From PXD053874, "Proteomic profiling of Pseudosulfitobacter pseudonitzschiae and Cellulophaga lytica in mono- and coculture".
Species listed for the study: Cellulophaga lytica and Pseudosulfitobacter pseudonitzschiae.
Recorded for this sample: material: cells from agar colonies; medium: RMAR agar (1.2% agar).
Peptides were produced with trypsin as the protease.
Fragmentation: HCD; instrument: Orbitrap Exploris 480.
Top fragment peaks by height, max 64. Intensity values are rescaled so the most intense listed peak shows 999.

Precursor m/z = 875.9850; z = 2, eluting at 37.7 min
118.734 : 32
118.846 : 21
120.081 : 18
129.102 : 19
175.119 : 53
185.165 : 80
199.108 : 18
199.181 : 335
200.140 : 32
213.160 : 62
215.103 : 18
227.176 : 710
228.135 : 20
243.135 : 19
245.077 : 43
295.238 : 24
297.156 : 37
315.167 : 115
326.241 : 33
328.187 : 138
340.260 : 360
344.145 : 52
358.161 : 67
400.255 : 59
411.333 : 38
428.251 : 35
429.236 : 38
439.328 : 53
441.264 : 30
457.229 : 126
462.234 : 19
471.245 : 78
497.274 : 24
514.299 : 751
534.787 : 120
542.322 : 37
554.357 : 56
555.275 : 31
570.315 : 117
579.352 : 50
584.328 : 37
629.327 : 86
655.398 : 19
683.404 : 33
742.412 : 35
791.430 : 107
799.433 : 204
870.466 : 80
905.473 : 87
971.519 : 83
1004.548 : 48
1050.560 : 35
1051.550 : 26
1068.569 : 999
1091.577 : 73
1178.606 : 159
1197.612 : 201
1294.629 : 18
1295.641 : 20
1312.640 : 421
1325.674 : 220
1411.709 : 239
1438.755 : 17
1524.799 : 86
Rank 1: LIIVDEPTAGLDPLER
Confidence: confident, 99%
Lower-ranked matches: none
PTMs: none; Chemical formula: C78H131N19O26; Calculated monoisotopic mass: 1749.9513 Da; Share of listed intensity explained: 78%; Source protein: Phosphonate-transporting ATPase (Celly_1557, F0R9P9); Protein positions: 154-169; Protein's organism: Cellulophaga lytica; Order taken from the database: P13-E15
Assignments: 1068.569: y10+, 514.299: y4+, 227.176: b2+, 1312.640: y12+, 340.260: b3+, 199.181: a2+, 1411.709: y13+, 799.433: y7+, 1197.612: y11+, 328.187: int. IVD, 457.229: int. IVDE, 534.787: y10++, 1524.799: y14+, 629.327: y5+, 971.519: y9+, 185.165: int. IV-CO, 870.466: y8+, 213.160: int. IV, 554.357: b5+, 439.328: b4+, 175.119: y1+, 344.145: int. VDE, 245.077: int. DE, 411.333: a4+, 742.412: y6+, 1050.560: y10-H2O+, 683.404: b6+, 326.241: int. IIV, 555.275: int. PTAGLD, 1051.550: y10-NH3+, 497.274: y4-NH3+, 1295.641: y12-H2O+ iso1, 243.135: int. LE, 1294.629: y12-H2O+, 199.108: int. PT, 215.103: int. VD